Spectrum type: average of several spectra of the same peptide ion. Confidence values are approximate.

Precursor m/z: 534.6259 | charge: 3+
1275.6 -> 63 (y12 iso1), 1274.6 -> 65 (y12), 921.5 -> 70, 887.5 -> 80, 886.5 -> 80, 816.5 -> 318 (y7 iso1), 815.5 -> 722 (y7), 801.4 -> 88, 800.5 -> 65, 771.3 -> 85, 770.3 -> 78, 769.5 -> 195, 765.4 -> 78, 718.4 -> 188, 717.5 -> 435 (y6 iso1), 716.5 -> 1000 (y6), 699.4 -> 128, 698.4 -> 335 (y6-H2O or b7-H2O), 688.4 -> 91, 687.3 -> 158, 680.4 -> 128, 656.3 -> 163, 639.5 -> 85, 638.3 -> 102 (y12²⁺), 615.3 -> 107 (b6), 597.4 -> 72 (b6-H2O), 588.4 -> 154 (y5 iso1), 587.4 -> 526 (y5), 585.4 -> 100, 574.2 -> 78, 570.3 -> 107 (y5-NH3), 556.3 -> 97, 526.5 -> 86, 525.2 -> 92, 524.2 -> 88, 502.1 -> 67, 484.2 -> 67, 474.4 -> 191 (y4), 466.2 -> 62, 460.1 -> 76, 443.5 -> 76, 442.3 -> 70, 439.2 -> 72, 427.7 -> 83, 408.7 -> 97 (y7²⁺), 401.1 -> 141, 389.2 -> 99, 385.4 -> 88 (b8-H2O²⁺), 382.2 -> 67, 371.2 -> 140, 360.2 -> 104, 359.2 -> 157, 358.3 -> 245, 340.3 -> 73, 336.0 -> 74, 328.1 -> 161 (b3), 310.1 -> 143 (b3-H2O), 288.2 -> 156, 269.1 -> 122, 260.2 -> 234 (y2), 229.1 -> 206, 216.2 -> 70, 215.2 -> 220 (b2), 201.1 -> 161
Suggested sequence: LTLN(deam)GDTAVELDVLK (firm, 99%)
Molecular formula: C70H120N16O26; Calculated mass: 1600.8560 Da; Explained intensity: 52%; Bonds covered: 8 of 14; From protein: Citrate synthase (gltA, P0ABH7); Position in protein: 8-22; Organism: Escherichia coli; Order taken from the database: L1-T2, N4-D6, T7-A8, D12-V13, L14-K15

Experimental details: The sample was obtained from Escherichia coli. Fragmentation method: HCD. Fragment m/z values are accurate only to about 0.5.